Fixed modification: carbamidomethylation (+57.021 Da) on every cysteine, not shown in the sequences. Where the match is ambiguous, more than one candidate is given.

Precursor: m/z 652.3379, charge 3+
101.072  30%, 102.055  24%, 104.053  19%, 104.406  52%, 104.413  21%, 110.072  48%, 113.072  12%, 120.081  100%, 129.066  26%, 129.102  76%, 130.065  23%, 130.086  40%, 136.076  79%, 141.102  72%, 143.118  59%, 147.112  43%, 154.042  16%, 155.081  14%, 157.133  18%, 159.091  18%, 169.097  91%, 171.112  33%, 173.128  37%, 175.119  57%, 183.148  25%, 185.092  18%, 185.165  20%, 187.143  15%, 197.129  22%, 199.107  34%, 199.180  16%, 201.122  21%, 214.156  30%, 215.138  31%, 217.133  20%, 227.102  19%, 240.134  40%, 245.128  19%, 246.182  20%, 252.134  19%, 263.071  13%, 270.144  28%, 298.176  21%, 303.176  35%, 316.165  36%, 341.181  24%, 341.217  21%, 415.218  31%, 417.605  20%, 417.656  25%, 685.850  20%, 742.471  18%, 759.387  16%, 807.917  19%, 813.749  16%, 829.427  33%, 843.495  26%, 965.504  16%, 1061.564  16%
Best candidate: APATPFALIEN[Deamidated]GSRPEQR (0.85); else another sequence or form (0.15)
Modifications: deamidation on N11; Molecular formula: C85H135N25O28; Calculated mass: 1953.9908 Da; Precursor mass error: +0.5 ppm; Bonds covered: 8 of 17; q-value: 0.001; Protein match: Siroheme synthase (cysG, Q7WMM4); Protein's organism: Bordetella bronchiseptica; Order not fixed by the main ion series: A1-P2, A7-N11, G12-E16
Fragment assignments: 101.072 -> Q immonium | 102.055 -> E immonium | 120.081 -> F immonium | 141.102 -> a(2) | 169.097 -> b(2) | 175.119 -> y(1) | 240.134 -> b(3) | 252.134 -> PAT-18 internal | 270.144 -> PAT internal | 303.176 -> y(2) | 316.165 -> PFA internal | 341.181 -> b(4) | 415.218 -> y(7)(2+) | 685.850 -> y(12)(2+) | 759.387 -> y(13)(2+) | 807.917 -> y(14)(2+) | 829.427 -> y(7)

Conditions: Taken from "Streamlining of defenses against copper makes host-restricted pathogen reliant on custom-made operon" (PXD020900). The sample derives from Bordetella bronchiseptica. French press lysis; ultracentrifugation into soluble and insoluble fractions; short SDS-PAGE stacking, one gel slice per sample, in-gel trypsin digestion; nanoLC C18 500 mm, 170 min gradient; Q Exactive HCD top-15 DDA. Conditions of this sample: material: cells; medium: Stainer-Scholte medium. Proteolysis was carried out with trypsin. Source instrument: Q Exactive.